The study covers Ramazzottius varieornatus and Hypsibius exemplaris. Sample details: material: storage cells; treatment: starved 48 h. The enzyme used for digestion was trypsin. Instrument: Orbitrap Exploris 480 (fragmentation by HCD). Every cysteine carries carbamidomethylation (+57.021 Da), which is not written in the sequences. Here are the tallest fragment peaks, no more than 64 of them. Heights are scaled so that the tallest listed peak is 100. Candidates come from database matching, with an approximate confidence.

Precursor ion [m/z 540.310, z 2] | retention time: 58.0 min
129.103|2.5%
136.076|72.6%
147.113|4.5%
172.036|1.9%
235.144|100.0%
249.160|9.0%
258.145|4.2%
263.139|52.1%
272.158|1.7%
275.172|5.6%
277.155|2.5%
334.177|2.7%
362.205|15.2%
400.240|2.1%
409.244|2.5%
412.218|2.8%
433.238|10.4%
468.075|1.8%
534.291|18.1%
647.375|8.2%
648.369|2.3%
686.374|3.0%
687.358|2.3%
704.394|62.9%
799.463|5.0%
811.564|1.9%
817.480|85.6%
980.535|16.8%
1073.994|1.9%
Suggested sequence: VYLGLTASQK (99%)
PTMs: none; Calculated monoisotopic mass: 1078.6023 Da; Bond coverage: 9 of 9; Taxon: Hypsibius exemplaris; Residues the ladder does not order: none
Identified fragments: 235.144 a2 | 817.480 y8 | 136.076 imm Y | 704.394 y7 | 263.139 b2 | 534.291 y5 | 980.535 y9 | 362.205 y3 | 433.238 b4 | 249.160 internal YL-CO | 647.375 b6 | 275.172 y2 | 799.463 y8-H2O | 147.113 y1 | 258.145 y2-NH3 | 686.374 y7-H2O | 334.177 internal YLG | 277.155 internal YL | 129.103 y1-H2O | 409.244 y8 2+ | 687.358 y7-NH3 | 400.240 y8-H2O 2+ | 272.158 internal GLT